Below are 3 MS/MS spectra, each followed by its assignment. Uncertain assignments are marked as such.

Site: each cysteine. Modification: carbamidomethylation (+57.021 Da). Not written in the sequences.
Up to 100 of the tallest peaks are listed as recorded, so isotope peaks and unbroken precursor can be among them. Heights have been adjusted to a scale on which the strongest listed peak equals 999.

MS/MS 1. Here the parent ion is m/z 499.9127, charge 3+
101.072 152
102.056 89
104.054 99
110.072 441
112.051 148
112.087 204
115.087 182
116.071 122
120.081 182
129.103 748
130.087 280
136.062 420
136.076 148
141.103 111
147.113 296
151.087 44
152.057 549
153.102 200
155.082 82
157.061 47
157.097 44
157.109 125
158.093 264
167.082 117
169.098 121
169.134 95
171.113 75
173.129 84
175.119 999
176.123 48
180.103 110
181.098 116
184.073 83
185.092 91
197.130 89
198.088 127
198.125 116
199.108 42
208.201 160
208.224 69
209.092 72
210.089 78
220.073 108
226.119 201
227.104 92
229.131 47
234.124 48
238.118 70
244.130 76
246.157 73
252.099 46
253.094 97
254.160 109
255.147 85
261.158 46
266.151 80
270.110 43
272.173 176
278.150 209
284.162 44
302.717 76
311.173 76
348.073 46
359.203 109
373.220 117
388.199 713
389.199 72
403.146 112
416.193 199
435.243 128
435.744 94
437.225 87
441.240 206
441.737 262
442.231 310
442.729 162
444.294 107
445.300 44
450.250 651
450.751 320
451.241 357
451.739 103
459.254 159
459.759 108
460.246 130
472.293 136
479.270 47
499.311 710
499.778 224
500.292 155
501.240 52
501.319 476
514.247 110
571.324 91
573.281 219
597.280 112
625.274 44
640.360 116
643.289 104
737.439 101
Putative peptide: NSIQHT(ph)PPALPSR
How sure: 75%
Competing matches: NS(ph)IQHTPPALPSR (prob. 5%)
Ions assigned for the first candidate: [(175.119, "y1"), (359.203, "y3"), (180.103, "y3++"), (472.293, "y4"), (737.439, "y7"), (157.109, "y1-H2O"), (158.093, "y1-NH3"), (479.270, "y9-H3PO4++"), (184.073, "b2-H2O"), (101.072, "imm Q"), (110.072, "imm H"), (112.087, "imm R-NH3"), (176.123, "y1 isotope")]

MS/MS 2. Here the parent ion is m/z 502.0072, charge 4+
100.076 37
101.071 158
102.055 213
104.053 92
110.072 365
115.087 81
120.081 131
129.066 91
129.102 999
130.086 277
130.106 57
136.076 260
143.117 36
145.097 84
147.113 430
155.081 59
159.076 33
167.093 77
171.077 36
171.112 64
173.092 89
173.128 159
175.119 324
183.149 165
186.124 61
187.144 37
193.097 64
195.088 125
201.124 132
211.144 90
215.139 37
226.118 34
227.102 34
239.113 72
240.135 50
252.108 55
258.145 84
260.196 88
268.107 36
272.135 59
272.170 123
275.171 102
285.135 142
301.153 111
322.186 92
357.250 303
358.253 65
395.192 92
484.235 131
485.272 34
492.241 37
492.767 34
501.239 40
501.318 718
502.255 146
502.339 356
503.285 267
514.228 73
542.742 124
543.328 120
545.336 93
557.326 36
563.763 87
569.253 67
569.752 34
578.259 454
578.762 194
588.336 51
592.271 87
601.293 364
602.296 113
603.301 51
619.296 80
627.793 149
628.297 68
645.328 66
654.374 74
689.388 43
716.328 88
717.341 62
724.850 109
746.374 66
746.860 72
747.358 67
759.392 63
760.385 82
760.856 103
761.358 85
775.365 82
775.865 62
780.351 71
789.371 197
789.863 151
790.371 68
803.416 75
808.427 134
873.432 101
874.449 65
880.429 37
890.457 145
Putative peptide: AGSGRPENDRDVPPAEPLK
How sure: 99%
Competing matches: none
Ions assigned: [(147.113, "y1"), (260.196, "y2"), (357.250, "y3"), (557.326, "y5"), (654.374, "y6"), (645.328, "y18+++"), (129.066, "b2"), (578.259, "b11++"), (627.793, "b12++"), (724.850, "b14++"), (129.102, "y1-H2O"), (130.086, "y1-NH3"), (569.253, "b11-H2O++"), (716.328, "b14-NH3++"), (101.071, "a2"), (395.192, "int(PPAE)"), (492.241, "int(PPAEP)"), (102.055, "imm E"), (130.106, "y1-H2O isotope"), (358.253, "y3 isotope"), (569.752, "b11-H2O++ isotope"), (578.762, "b11++ isotope"), (628.297, "b12++ isotope")]

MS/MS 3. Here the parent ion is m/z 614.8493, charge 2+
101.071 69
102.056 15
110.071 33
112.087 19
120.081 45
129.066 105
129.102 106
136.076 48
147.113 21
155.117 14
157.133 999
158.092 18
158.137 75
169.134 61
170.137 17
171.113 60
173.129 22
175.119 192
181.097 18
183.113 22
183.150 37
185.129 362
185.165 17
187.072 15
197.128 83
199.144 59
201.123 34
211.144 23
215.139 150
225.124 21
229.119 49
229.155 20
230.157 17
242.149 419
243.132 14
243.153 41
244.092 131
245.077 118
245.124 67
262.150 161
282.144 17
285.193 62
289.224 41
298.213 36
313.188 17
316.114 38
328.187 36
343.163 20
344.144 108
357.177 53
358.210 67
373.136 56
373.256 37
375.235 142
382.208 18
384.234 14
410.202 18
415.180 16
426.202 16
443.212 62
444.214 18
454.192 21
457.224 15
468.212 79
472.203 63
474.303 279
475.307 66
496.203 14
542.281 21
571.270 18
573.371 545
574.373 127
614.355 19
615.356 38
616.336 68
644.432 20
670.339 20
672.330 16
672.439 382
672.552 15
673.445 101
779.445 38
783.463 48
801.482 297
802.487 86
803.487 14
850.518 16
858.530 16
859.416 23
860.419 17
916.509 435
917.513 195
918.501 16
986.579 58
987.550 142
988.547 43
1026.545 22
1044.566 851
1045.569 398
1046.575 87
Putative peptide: ALGADEVVVISR
How sure: 99%
Competing matches: none
Ions assigned: [(175.119, "y1"), (262.150, "y2"), (375.235, "y3"), (474.303, "y4"), (573.371, "y5"), (672.439, "y6"), (801.482, "y7"), (916.509, "y8"), (987.550, "y9"), (1044.566, "y10"), (185.129, "b2"), (242.149, "b3"), (313.188, "b4"), (158.092, "y1-NH3"), (245.124, "y2-NH3"), (358.210, "y3-NH3"), (410.202, "b5-H2O"), (157.133, "a2"), (285.193, "a4"), (101.071, "int(GA-CO)"), (129.066, "int(GA)"), (171.113, "int(LG)"), (173.129, "int(IS-CO)"), (183.113, "int(IS-H2O)"), (187.072, "int(AD)"), (199.144, "int(VV)"), (201.123, "int(IS)"), (229.119, "int(EV)"), (244.092, "int(GAD)"), (245.077, "int(DE)"), (298.213, "int(VVV)"), (316.114, "int(ADE)"), (328.187, "int(EVV)"), (344.144, "int(DEV)"), (357.177, "int(LGAD)"), (373.136, "int(GADE)"), (415.180, "int(ADEV)"), (443.212, "int(DEVV)"), (102.056, "imm E"), (112.087, "imm R-NH3"), (158.137, "a2 isotope"), (243.153, "b3 isotope"), (444.214, "int(DEVV) isotope"), (475.307, "y4 isotope"), (574.373, "y5 isotope"), (673.445, "y6 isotope"), (802.487, "y7 isotope"), (803.487, "y7 2nd isotope"), (917.513, "y8 isotope"), (988.547, "y9 isotope"), (1045.569, "y10 isotope"), (1046.575, "y10 2nd isotope")]

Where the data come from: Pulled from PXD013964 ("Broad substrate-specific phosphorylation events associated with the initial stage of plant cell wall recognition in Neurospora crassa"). Origin (species): Neurospora crassa. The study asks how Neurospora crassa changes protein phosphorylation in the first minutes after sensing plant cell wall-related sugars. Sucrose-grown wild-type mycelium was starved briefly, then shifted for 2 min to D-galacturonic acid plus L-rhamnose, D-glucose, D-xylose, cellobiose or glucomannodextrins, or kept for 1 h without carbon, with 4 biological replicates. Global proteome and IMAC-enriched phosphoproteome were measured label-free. Protease used: trypsin. Instrument for these spectra: Q Exactive.